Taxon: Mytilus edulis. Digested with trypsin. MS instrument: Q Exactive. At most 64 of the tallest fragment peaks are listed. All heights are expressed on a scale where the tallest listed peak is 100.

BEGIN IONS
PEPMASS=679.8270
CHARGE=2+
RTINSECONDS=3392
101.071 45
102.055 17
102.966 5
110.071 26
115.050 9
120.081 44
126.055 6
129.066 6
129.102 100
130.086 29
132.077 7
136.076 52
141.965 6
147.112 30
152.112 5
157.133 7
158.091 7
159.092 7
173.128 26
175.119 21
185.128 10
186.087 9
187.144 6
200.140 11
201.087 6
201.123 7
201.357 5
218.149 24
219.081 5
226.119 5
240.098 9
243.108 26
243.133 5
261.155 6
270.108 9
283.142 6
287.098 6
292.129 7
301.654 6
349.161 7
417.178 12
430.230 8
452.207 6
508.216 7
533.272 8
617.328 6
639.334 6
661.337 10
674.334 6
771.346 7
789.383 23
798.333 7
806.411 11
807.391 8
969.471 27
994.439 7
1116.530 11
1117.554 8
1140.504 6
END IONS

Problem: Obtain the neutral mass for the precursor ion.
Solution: 1357.639 Da, which is the difference m/z − 1.00728 multiplied by 2.

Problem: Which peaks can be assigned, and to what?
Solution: 147.112: y1 +K, 218.149: y2 +A, 806.411: y7, 969.471: y8 +Y, 1116.530: y9 +F, 115.050: b2 +GG, 243.108: b3 +Q, 994.439: b9, 129.102: y1-18, 130.086: y1-17, 200.140: y2-18, 201.123: y2-17, 533.272: y5-17, 661.337: y6-17, 789.383: y7-17, 101.071: Imm-Q, 120.081: Imm-F, 136.076: Imm-Y

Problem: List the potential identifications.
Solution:
1) GGQFYQQQGFAK | 99%

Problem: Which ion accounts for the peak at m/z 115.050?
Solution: m/z 115.050 is b2: the first 2 residues (GG), charge 1+.

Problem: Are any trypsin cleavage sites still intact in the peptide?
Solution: Missed cleavages: none.

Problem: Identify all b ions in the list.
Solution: b2, b3 and b9.